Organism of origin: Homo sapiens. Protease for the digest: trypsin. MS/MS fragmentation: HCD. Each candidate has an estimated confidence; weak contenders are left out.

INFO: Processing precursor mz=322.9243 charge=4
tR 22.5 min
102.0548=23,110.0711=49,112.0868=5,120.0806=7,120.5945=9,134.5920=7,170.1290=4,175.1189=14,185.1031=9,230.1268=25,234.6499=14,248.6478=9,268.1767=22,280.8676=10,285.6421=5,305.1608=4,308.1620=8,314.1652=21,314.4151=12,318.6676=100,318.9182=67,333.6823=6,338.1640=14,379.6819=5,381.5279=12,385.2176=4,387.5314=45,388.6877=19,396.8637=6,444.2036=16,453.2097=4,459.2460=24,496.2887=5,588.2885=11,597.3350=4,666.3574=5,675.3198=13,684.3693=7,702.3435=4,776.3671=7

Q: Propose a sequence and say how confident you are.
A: KRVETSEHFR (firm, 99%)

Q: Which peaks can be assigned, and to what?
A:
- y1, 175.1189
- y3, 459.2460
- y3 2+, 230.1268
- y4, 588.2885
- y5, 675.3198
- y5 2+, 338.1640
- y6, 776.3671
- y6 2+, 388.6877
- y7 2+, 453.2097
- y9 3+, 387.5314
- y2-NH3, 305.1608
- y4-H2O 2+, 285.6421
- y6-H2O 2+, 379.6819
- y7-H2O 2+, 444.2036
- b2-NH3, 268.1767
- b2-NH3 2+, 134.5920
- b4-NH3, 496.2887
- b4-NH3 2+, 248.6478
- b5-NH3, 597.3350
- b6-NH3, 684.3693
- parent-NH3 4+, 318.6676
- RVE internal, 385.2176
- Imm-E, 102.0548
- Imm-H, 110.0711
- Imm-R-NH3, 112.0868
- Imm-F, 120.0806
- parent-NH3 4+ isotope, 318.9182

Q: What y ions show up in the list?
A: y1, y3, y4, y5, y6, y7 and y9.